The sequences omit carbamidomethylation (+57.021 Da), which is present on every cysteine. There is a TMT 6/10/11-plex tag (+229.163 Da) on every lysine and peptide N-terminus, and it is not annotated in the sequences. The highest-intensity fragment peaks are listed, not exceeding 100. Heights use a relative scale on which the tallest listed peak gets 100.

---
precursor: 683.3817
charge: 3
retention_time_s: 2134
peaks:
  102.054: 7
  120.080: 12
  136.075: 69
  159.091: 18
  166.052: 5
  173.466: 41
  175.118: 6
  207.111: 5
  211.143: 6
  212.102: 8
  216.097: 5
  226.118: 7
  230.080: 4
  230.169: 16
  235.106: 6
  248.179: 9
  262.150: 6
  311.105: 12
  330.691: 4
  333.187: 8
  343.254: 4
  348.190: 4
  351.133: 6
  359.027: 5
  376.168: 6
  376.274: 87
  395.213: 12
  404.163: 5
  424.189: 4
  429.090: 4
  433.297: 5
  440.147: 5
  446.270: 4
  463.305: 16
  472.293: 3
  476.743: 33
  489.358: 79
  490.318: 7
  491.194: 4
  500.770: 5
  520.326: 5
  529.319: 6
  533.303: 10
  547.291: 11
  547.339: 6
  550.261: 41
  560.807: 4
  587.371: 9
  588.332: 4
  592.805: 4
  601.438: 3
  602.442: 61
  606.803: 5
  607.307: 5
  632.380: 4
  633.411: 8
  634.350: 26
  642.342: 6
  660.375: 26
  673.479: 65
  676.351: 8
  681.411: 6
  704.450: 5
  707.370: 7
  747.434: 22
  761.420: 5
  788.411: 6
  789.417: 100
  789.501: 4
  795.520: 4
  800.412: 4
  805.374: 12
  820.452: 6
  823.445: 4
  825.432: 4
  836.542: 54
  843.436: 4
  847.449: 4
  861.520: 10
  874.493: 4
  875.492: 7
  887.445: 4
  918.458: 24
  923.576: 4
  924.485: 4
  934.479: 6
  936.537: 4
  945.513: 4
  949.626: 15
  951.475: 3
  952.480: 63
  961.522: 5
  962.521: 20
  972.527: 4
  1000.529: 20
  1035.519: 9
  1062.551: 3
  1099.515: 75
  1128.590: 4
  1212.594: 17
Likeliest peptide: DTTLEYM(+15.99)IYALLK
How sure: 0.99
Lower-ranked matches: none
Molecular formula: C89[13C]8H156N16[15N]2O27S
Error: -4.1 ppm
Matched intensity: 56%
Cleavages seen: 10 of 12
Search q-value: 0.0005
Organism: Chaetomium thermophilum
Neutral mass: 2047.123 Da
Stretches of unproven order: D1-T3
Fragment ions:
- 102.054: imm. E
- 136.075: imm. Y
- 207.111: internal YA-28
- 230.169: tag ion
- 235.106: internal YA
- 311.105: internal YM(+15.99)
- 348.190: internal IYA
- 376.274: y1
- 424.189: internal YM(+15.99)I
- 440.147: internal EYM(+15.99)
- 489.358: y2
- 547.291: b3
- 602.442: y3
- 632.380: a4
- 660.375: b4
- 673.479: y4
- 761.420: a5
- 789.417: b5
- 836.542: y5
- 924.485: a6
- 949.626: y6
- 952.480: b6
- 1035.519: b7-64
- 1099.515: b7
- 1212.594: b8

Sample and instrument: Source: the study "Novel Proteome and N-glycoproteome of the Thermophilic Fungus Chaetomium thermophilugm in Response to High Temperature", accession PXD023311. In terms of species, the sample is from Thermochaetoides thermophila. Conditions of this sample: strain: CGMCC 3.17990; material: mycelium; medium: CCM medium; time: 3 days growth; temperature: 30, 50 and 55 °C mixed in one TMT set; fraction: 11. Protease for the digest: trypsin. Acquisition: HCD on Q Exactive Plus.